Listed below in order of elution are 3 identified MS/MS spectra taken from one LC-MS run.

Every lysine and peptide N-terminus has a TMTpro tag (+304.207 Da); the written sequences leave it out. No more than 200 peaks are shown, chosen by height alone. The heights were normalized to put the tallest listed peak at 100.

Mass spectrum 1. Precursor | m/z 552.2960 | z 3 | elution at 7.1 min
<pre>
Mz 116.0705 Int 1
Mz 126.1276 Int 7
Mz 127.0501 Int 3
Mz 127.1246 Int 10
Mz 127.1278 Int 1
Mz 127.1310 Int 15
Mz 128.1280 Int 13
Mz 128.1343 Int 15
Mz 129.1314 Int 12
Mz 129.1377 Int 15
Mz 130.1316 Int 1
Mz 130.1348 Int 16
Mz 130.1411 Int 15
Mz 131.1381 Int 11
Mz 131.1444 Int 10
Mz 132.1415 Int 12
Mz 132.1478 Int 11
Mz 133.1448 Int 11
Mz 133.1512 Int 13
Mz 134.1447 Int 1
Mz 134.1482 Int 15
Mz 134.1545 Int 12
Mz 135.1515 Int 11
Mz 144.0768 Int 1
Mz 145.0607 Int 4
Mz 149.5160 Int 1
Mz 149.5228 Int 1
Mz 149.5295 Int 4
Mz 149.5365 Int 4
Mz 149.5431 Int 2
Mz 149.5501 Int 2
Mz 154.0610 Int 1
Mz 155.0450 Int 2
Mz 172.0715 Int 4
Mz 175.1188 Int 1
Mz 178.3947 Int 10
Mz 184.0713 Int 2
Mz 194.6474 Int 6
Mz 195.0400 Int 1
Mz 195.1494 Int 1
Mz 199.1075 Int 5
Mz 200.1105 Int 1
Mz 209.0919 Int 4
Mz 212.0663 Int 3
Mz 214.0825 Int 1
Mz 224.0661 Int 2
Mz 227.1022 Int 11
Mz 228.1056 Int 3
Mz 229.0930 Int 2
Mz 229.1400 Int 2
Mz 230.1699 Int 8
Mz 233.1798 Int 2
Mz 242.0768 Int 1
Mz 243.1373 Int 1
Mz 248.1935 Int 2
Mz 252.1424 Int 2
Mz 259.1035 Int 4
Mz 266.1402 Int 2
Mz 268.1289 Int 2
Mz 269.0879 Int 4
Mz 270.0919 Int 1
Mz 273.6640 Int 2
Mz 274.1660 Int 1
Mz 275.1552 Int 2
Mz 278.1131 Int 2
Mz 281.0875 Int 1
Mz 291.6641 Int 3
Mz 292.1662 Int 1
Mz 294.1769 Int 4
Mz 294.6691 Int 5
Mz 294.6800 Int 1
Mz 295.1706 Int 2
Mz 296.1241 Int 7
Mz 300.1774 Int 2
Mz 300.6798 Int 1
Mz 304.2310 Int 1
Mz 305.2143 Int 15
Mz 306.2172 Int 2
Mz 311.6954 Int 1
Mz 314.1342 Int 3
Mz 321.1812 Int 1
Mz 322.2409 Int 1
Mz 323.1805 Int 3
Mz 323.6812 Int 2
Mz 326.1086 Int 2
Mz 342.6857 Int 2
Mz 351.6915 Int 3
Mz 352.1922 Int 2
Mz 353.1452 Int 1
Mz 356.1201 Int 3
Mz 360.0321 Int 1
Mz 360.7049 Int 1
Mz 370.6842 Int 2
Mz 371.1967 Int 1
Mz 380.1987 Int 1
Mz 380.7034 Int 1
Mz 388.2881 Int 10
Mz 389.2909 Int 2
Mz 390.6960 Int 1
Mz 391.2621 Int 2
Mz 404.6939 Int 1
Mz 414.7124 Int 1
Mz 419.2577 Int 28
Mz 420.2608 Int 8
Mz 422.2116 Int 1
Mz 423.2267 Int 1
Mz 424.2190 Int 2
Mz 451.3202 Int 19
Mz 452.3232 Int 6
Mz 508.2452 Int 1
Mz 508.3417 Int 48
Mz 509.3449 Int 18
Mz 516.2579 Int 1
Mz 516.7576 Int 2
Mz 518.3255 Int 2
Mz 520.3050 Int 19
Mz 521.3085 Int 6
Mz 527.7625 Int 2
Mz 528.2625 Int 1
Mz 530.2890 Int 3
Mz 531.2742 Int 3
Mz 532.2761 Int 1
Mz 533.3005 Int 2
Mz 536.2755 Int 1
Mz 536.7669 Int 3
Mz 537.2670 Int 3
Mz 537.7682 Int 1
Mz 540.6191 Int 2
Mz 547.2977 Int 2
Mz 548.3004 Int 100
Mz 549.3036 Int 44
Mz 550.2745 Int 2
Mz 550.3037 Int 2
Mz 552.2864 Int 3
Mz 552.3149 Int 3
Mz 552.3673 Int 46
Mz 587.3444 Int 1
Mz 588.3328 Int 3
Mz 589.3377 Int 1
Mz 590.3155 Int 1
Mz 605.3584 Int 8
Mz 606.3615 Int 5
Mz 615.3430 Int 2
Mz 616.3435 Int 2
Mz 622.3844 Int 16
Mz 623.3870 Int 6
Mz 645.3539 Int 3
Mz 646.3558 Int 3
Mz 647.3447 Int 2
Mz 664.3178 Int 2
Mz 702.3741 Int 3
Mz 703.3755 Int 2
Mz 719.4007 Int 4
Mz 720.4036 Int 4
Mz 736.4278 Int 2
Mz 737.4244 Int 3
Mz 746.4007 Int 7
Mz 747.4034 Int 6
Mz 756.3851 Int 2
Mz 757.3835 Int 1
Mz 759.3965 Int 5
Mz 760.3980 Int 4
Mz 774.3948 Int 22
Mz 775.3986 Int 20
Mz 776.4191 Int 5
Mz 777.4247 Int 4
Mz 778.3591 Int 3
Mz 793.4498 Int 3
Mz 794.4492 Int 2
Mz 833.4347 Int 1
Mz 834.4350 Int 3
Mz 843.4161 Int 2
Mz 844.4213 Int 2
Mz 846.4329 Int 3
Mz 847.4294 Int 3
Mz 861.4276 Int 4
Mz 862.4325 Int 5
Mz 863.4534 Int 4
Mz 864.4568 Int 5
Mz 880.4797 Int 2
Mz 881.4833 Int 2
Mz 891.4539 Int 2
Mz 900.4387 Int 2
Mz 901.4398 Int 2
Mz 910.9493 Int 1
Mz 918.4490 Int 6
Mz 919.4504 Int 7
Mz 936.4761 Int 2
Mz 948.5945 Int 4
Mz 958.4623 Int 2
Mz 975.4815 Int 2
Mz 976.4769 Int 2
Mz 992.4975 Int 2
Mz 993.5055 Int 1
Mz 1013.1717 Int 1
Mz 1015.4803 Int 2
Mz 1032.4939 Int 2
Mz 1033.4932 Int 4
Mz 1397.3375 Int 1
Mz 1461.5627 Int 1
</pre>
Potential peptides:
1. NEPESGNNGK isolated at M+1 (confidence 99%)
Assigned peaks: [(451.3202, "y1"), (508.3417, "y2"), (622.3844, "y3"), (311.6954, "y3++"), (736.4278, "y4"), (793.4498, "y5"), (880.4797, "y6"), (419.2577, "b1"), (548.3004, "b2"), (645.3539, "b3"), (774.3948, "b4"), (861.4276, "b5"), (918.4490, "b6"), (1032.4939, "b7"), (605.3584, "y3-NH3"), (719.4007, "y4-NH3"), (776.4191, "y5-NH3"), (863.4534, "y6-NH3"), (992.4975, "y7-NH3"), (530.2890, "b2-H2O"), (531.2742, "b2-NH3"), (756.3851, "b4-H2O"), (843.4161, "b5-H2O"), (900.4387, "b6-H2O"), (391.2621, "a1"), (520.3050, "a2"), (746.4007, "a4"), (833.4347, "a5"), (127.0501, "internal-SG-H2O"), (144.0768, "internal-GN-CO"), (145.0607, "internal-SG"), (172.0715, "internal-GN"), (199.1075, "internal-EP-CO"), (209.0919, "internal-EP-H2O"), (227.1022, "internal-EP"), (229.0930, "internal-NN"), (259.1035, "internal-SGN"), (296.1241, "internal-PES-H2O"), (314.1342, "internal-PES"), (305.2143, "whole tag"), (126.1276, "reporter"), (127.1246, "reporter"), (127.1278, "reporter"), (127.1310, "reporter"), (128.1280, "reporter"), (128.1343, "reporter"), (129.1314, "reporter"), (129.1377, "reporter"), (130.1316, "reporter"), (130.1348, "reporter"), (130.1411, "reporter"), (131.1381, "reporter"), (131.1444, "reporter"), (132.1415, "reporter"), (132.1478, "reporter"), (133.1448, "reporter"), (133.1512, "reporter"), (134.1447, "reporter"), (134.1482, "reporter"), (134.1545, "reporter"), (135.1515, "reporter"), (200.1105, "internal-EP-CO M+1"), (228.1056, "internal-EP M+1"), (306.2172, "whole tag M+1"), (420.2608, "b1 M+1"), (452.3232, "y1 M+1"), (509.3449, "y2 M+1"), (521.3085, "a2 M+1"), (532.2761, "b2-NH3 M+1"), (549.3036, "b2 M+1"), (550.3037, "b2 M+2"), (606.3615, "y3-NH3 M+1"), (623.3870, "y3 M+1"), (646.3558, "b3 M+1"), (720.4036, "y4-NH3 M+1"), (737.4244, "y4 M+1"), (747.4034, "a4 M+1"), (757.3835, "b4-H2O M+1"), (775.3986, "b4 M+1"), (777.4247, "y5-NH3 M+1"), (794.4492, "y5 M+1"), (834.4350, "a5 M+1"), (844.4213, "b5-H2O M+1"), (862.4325, "b5 M+1"), (864.4568, "y6-NH3 M+1"), (881.4833, "y6 M+1"), (901.4398, "b6-H2O M+1"), (919.4504, "b6 M+1"), (993.5055, "y7-NH3 M+1"), (1033.4932, "b7 M+1")]

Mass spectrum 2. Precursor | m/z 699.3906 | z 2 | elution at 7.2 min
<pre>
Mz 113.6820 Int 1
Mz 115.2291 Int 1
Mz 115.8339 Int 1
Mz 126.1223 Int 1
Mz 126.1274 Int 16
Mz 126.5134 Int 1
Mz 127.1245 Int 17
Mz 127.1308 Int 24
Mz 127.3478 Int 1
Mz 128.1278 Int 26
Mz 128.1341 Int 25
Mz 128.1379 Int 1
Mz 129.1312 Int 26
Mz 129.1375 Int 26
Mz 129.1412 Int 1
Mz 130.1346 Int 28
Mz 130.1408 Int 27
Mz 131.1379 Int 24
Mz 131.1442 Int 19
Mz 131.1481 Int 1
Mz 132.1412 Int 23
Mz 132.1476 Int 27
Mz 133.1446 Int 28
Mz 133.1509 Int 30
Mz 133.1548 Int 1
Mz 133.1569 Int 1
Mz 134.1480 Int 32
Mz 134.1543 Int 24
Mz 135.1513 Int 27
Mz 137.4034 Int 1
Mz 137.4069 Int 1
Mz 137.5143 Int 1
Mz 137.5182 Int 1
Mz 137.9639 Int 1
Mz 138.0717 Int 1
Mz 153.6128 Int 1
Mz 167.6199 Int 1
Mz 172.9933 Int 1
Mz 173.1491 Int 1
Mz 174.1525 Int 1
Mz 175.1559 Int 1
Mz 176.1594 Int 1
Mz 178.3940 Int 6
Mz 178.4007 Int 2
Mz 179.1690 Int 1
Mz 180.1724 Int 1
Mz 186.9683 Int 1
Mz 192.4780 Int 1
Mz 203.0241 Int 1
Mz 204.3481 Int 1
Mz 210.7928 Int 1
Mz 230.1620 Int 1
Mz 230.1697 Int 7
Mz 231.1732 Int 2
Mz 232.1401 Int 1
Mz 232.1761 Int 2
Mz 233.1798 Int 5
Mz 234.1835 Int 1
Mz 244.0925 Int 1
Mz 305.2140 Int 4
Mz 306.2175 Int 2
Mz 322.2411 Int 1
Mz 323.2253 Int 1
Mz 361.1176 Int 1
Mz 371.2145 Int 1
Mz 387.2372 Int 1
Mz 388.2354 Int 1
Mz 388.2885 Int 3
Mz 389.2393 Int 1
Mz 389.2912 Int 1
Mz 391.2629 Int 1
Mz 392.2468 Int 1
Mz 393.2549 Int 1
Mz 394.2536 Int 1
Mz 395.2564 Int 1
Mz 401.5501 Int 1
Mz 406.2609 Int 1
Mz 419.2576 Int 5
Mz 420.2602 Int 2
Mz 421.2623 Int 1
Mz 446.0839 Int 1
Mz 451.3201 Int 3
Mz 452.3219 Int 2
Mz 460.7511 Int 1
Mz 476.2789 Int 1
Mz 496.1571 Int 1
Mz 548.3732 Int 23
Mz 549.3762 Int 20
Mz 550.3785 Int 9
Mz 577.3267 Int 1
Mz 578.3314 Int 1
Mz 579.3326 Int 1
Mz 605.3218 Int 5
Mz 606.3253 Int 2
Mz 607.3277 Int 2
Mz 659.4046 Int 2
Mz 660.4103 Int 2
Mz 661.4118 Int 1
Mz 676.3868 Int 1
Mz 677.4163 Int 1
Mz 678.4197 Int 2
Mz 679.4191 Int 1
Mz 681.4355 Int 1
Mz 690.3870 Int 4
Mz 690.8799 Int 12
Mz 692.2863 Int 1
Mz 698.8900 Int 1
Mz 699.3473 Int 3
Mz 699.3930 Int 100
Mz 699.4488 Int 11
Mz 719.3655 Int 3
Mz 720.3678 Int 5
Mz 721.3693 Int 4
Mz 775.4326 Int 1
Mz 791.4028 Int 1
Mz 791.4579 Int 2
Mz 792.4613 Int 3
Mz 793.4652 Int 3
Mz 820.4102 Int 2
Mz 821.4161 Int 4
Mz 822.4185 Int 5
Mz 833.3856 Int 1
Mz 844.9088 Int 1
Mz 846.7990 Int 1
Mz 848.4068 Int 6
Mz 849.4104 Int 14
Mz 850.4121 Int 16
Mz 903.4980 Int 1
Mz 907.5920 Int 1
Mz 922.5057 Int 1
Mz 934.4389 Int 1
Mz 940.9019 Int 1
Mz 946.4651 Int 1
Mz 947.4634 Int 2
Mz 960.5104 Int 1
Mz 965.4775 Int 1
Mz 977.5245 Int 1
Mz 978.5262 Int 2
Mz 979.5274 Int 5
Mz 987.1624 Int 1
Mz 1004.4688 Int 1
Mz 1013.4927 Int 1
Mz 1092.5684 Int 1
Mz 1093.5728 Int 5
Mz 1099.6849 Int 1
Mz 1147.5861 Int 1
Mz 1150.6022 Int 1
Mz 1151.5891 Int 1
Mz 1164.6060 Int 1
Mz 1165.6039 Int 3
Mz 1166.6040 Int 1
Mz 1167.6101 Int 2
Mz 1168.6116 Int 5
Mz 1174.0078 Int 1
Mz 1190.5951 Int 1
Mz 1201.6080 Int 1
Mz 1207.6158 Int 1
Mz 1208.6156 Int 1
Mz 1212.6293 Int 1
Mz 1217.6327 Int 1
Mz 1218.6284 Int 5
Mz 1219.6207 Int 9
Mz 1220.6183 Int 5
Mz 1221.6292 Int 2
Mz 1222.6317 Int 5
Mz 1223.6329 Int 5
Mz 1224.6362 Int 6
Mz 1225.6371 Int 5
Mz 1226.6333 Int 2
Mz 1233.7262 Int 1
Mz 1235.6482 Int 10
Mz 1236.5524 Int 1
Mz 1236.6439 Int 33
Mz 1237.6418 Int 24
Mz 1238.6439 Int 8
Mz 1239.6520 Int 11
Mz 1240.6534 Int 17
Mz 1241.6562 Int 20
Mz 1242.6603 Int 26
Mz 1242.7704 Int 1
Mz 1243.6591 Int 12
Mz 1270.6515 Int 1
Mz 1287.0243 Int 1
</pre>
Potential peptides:
1. NGENEPK isolated at M+2 (confidence 85%)
2. other (confidence 15%)
Assigned peaks: [(451.3201, "y1"), (548.3732, "y2"), (677.4163, "y3"), (791.4579, "y4"), (460.7511, "y5++"), (977.5245, "y6"), (419.2576, "b1"), (476.2789, "b2"), (605.3218, "b3"), (719.3655, "b4"), (848.4068, "b5"), (659.4046, "y3-H2O"), (391.2629, "a1"), (577.3267, "a3"), (820.4102, "a5"), (305.2140, "whole tag"), (126.1223, "reporter"), (126.1274, "reporter"), (127.1245, "reporter"), (127.1308, "reporter"), (128.1278, "reporter"), (128.1341, "reporter"), (128.1379, "reporter"), (129.1312, "reporter"), (129.1375, "reporter"), (129.1412, "reporter"), (130.1346, "reporter"), (130.1408, "reporter"), (131.1379, "reporter"), (131.1442, "reporter"), (131.1481, "reporter"), (132.1412, "reporter"), (132.1476, "reporter"), (133.1446, "reporter"), (133.1509, "reporter"), (133.1548, "reporter"), (133.1569, "reporter"), (134.1480, "reporter"), (134.1543, "reporter"), (135.1513, "reporter"), (306.2175, "whole tag M+1"), (420.2602, "b1 M+1"), (421.2623, "b1 M+2"), (549.3762, "y2 M+1"), (550.3785, "y2 M+2"), (578.3314, "a3 M+1"), (579.3326, "a3 M+2"), (606.3253, "b3 M+1"), (607.3277, "b3 M+2"), (660.4103, "y3-H2O M+1"), (661.4118, "y3-H2O M+2"), (678.4197, "y3 M+1"), (679.4191, "y3 M+2"), (720.3678, "b4 M+1"), (721.3693, "b4 M+2"), (792.4613, "y4 M+1"), (793.4652, "y4 M+2"), (821.4161, "a5 M+1"), (822.4185, "a5 M+2"), (849.4104, "b5 M+1"), (850.4121, "b5 M+2"), (978.5262, "y6 M+1"), (979.5274, "y6 M+2")]

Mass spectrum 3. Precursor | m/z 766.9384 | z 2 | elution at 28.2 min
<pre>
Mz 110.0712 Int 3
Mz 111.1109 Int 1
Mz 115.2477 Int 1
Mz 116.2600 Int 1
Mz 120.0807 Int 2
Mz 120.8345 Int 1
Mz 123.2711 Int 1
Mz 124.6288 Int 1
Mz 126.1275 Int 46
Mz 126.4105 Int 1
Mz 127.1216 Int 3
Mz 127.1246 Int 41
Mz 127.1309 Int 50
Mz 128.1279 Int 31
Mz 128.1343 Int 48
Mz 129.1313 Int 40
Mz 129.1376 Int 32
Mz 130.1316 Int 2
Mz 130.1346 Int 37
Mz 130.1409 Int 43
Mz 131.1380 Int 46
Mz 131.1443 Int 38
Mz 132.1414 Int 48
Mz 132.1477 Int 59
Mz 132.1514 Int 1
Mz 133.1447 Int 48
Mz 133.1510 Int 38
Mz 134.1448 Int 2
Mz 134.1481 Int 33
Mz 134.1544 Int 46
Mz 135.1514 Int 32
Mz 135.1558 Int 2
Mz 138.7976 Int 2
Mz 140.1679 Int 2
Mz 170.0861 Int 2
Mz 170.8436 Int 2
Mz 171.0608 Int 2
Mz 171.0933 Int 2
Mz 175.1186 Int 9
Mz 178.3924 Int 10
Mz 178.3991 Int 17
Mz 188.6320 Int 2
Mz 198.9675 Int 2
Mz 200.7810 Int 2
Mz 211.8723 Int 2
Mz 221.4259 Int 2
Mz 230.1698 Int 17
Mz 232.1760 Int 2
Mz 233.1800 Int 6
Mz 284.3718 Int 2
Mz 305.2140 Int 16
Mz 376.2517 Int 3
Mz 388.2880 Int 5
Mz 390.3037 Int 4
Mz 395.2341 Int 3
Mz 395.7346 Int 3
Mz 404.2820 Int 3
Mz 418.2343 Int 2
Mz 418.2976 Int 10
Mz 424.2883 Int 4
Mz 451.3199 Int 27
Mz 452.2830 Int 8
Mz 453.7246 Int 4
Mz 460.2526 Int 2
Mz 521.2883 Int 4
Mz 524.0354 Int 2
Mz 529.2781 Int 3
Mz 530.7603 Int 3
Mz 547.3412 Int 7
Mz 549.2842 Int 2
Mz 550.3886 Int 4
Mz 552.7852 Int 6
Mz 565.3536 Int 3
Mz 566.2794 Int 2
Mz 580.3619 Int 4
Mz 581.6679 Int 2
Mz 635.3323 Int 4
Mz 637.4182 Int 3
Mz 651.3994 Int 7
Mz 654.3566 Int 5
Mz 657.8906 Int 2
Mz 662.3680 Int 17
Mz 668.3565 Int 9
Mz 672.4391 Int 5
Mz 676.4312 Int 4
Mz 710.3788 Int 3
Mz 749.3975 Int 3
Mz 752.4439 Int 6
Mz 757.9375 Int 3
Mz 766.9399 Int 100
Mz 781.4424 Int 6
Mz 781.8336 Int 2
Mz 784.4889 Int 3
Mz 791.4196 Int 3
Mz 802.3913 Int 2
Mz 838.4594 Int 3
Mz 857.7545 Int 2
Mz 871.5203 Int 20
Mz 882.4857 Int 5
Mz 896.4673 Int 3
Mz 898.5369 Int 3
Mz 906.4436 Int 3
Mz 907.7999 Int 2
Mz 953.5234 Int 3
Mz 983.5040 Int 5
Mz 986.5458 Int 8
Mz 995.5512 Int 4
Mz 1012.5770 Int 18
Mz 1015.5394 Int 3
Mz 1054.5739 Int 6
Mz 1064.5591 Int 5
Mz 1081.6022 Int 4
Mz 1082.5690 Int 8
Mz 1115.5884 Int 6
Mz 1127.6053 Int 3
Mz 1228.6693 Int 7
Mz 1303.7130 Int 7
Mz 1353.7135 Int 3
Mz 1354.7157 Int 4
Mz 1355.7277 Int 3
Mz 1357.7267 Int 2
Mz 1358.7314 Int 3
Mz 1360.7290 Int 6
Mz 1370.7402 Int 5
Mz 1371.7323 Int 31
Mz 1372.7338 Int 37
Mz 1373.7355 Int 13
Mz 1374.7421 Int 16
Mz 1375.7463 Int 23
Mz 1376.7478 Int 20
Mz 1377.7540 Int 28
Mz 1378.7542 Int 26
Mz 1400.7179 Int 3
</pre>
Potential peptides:
1. IEDSFSVK (confidence 90%)
Assigned peaks: [(451.3199, "y1"), (550.3886, "y2"), (637.4182, "y3"), (784.4889, "y4"), (871.5203, "y5"), (986.5458, "y6"), (1115.5884, "y7"), (418.2976, "b1"), (547.3412, "b2"), (662.3680, "b3"), (749.3975, "b4"), (896.4673, "b5"), (983.5040, "b6"), (1082.5690, "b7"), (1064.5591, "b7-H2O"), (390.3037, "a1"), (1054.5739, "a7"), (757.9375, "parent-H2O++"), (766.9399, "parent++"), (120.0807, "F immonium"), (305.2140, "whole tag"), (126.1275, "reporter"), (127.1216, "reporter"), (127.1246, "reporter"), (127.1309, "reporter"), (128.1279, "reporter"), (128.1343, "reporter"), (129.1313, "reporter"), (129.1376, "reporter"), (130.1316, "reporter"), (130.1346, "reporter"), (130.1409, "reporter"), (131.1380, "reporter"), (131.1443, "reporter"), (132.1414, "reporter"), (132.1477, "reporter"), (132.1514, "reporter"), (133.1447, "reporter"), (133.1510, "reporter"), (134.1448, "reporter"), (134.1481, "reporter"), (134.1544, "reporter"), (135.1514, "reporter"), (135.1558, "reporter")]

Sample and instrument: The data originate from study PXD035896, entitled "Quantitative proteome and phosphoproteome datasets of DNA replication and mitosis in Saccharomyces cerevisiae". The origin of the sample is Saccharomyces cerevisiae. Cells harvested by centrifugation, rinsed with 20% TCA, digested, TMT-labelled and multiplexed; proteome and phosphopeptide-enriched fractions analysed on Orbitrap Fusion Lumos and Orbitrap Eclipse. Experimental condition: strain: W303; material: cells; genotype: wild type; medium: YEPD (yeast extract, peptone, glucose); method: TMT isobaric labelling. Digestion: trypsin. Fragmentation = HCD.